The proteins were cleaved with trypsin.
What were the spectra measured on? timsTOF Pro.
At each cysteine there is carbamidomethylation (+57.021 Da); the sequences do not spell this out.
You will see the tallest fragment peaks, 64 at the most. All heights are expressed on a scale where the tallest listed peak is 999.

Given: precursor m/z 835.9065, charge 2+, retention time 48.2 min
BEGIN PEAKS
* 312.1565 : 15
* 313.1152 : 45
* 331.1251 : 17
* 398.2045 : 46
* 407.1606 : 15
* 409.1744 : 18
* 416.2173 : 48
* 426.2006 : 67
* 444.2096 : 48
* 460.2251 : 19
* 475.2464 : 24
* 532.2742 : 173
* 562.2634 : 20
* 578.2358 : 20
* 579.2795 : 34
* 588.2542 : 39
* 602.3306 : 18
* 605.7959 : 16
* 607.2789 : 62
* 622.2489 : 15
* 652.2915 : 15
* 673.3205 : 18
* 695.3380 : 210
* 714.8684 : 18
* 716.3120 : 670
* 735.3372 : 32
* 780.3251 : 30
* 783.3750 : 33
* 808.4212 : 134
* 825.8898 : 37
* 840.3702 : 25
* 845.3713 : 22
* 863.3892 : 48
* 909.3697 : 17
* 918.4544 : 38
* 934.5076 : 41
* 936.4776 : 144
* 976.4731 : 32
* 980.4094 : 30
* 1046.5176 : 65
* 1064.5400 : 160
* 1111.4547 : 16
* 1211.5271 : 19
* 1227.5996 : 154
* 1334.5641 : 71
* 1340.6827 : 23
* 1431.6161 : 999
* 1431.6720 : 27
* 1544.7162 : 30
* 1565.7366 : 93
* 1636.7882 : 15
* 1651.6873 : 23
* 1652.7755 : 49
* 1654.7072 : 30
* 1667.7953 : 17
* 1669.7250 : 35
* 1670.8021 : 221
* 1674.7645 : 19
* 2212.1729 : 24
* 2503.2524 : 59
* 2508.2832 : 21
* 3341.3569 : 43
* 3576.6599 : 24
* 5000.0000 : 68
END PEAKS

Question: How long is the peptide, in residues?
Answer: The peptide is 15 residues long.

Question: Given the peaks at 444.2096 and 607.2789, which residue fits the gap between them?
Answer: The observed gap, 163.0693, agrees with the residue mass of tyrosine (Y), 163.0633.

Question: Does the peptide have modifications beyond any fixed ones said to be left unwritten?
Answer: The answer is no.

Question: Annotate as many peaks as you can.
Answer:
m/z 475.2464: y4+
m/z 532.2742: y5+
m/z 695.3380: y6+
m/z 808.4212: y7+
m/z 936.4776: y8+
m/z 1064.5400: y9+
m/z 1227.5996: y10+
m/z 1340.6827: y11+
m/z 331.1251: b4+
m/z 444.2096: b5+
m/z 607.2789: b6+
m/z 735.3372: b7+
m/z 863.3892: b8+
m/z 976.4731: b9+
m/z 460.2251: y8-NH3++
m/z 1046.5176: y9-H2O+
m/z 605.7959: y10-NH3++
m/z 313.1152: b4-H2O+
m/z 426.2006: b5-H2O+
m/z 845.3713: b8-H2O+
m/z 416.2173: a5+
m/z 579.2795: a6+
m/z 1670.8021: precursor+

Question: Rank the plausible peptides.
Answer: GGESIYQQLYGEQAK [0.99]